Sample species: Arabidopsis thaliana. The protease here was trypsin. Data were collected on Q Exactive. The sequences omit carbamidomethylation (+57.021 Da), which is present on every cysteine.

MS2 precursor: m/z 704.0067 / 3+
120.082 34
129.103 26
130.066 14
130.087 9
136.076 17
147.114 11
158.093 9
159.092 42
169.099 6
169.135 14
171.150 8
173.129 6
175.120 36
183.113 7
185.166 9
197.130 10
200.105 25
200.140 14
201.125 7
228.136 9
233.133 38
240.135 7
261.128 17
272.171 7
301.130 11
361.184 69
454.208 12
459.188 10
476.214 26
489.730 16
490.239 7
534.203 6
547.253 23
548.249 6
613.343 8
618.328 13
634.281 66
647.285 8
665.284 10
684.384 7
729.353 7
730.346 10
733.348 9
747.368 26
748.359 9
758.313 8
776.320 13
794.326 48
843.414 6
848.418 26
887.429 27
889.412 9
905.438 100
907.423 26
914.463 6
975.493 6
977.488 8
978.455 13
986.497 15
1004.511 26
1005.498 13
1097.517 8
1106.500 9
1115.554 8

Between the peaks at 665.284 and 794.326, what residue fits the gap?
The gap comes to 129.042. The residue that fits is glutamate (E), residue mass 129.043.

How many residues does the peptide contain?
20 residues long.

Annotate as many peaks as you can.
y1 +R 175.12, y3 +GE 361.18, y4 +N(+0.98) 476.21, y5 +A 547.25, y6 +S 634.28, y7 +I 747.37, y8 +T 848.42, y9 +G 905.44, y10 +V 1004.51, b2 +M(+15.99)I 261.13, b6 665.28, b7 +E 794.33, b8 +I 907.42, b9 +A 978.46, b10 +Q 1106.50, y1-17 158.09, y4-17 459.19, y7-18 729.35, y7-17 730.35, y9-18 887.43, y10-18 986.50, y11-17 1115.55, b2-64 197.13, b6-18 647.29, b7-18 776.32, b8-64 843.41, b8-18 889.41, a2 233.13, int(IS-28) 173.13, int(IS-18) 183.11, int(AQ) 200.11, int(QV-28) 200.14, int(IS) 201.13, int(QV) 228.14

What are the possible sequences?
M(+15.99)ISTSEEIAQVGTISAN(+0.98)GER (99%)

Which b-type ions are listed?
b2, b6, b7, b8, b9 and b10.

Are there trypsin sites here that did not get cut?
There are none.